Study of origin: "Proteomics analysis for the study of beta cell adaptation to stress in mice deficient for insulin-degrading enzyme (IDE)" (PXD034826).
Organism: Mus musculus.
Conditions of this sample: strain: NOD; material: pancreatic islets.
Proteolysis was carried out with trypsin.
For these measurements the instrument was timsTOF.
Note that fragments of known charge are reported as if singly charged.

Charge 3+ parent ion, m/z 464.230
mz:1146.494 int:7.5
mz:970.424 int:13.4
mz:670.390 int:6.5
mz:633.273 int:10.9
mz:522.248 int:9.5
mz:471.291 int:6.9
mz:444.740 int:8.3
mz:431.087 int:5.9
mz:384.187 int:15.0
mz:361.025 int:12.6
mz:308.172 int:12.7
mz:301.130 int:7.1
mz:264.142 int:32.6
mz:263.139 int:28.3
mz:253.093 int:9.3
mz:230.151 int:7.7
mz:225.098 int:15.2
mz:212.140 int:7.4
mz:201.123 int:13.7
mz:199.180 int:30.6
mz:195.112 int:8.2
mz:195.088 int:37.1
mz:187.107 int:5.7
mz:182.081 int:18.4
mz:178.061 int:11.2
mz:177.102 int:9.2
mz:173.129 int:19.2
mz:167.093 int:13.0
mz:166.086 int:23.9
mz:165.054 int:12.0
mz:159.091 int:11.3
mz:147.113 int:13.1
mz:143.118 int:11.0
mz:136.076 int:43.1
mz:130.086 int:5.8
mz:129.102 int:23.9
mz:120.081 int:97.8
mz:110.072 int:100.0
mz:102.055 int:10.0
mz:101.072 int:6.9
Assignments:
mz,ion
384.187,y3+ +HDL
970.424,y8+
1146.494,y10-H2O+
199.180,a2+
308.172,int(LGH)
102.055,imm E
110.072,imm H
159.091,imm W
Suggested sequence: LLGHWEEAAHDL (about even)
Observed mass: 1389.668 Da